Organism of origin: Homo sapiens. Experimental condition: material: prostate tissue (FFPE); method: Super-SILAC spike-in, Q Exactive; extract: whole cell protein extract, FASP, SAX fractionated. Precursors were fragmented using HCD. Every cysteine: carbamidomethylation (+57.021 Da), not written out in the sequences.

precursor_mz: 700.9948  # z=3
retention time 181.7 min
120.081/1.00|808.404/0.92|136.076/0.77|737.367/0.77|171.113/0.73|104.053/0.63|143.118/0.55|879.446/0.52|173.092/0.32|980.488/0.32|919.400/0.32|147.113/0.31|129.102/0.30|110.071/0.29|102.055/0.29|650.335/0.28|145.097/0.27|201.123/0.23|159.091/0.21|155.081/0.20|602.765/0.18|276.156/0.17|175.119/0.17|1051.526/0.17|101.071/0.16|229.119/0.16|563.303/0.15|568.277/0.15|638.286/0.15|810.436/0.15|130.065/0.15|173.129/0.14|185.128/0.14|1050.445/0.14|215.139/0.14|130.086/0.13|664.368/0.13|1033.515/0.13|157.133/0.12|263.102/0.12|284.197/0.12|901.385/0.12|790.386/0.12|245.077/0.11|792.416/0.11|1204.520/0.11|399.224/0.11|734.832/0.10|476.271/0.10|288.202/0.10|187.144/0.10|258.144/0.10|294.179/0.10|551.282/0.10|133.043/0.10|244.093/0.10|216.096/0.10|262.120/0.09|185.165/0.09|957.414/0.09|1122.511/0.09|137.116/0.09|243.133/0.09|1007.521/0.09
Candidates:
- VALDFEN(deam)EMATAASSSSLEK | 0.99
Modified residues: deamidation on N7
Chemical formula: C88H141N21O36S
Calculated mass: 2099.9569 Da
Backbone bonds with an ion: 14 of 19
Fragment annotation: 120.081 is imm(F), 808.404 is y8, 737.367 is y7, 171.113 is b2, 104.053 is imm(M), 143.118 is a2, 879.446 is y9, 173.092 is internal AT, 980.488 is y10, 919.400 is b8, 147.113 is y1, 129.102 is y1-H2O, 102.055 is imm(E), 650.335 is y6, 145.097 is internal AT-CO, 201.123 is internal SL, 155.081 is internal AT-H2O, 276.156 is y2, 1051.526 is y11, 229.119 is internal LD, 563.303 is y5, 173.129 is internal SL-CO, 185.128 is internal AL, 1050.445 is b9, 215.139 is internal LE-CO, 130.086 is y1-NH3, 1033.515 is y11-H2O, 157.133 is internal AL-CO, 263.102 is internal DF, 284.197 is b3, 901.385 is b8-H2O, 790.386 is y8-H2O, 245.077 is internal EN(deam), 1204.520 is b11-H2O, 399.224 is b4, 476.271 is y4, 258.144 is y2-H2O, 957.414 is y18-NH3^2+, 243.133 is internal LE